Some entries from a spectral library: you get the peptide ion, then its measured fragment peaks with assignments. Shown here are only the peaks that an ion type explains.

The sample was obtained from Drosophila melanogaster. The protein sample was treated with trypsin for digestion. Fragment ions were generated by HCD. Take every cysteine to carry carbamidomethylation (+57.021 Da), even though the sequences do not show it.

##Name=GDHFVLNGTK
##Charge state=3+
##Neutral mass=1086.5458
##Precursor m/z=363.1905
110.072   0.323 [imm(H)]
120.082   0.627 [imm(F)]
129.103   1.000 [y1-H2O+]
130.087   0.267 [y1-NH3+]
147.113   0.530 [y1+]
292.106   0.087 [b3-H2O+]
305.183   0.172 [y3+]
310.116   0.146 [b3+]
402.199   0.138 [y4-NH3+]
419.226   0.196 [y4+]
429.189   0.088 [a4+]
457.185   0.178 [b4+]
556.254   0.122 [b5+]
END
Reliability: confident, 99%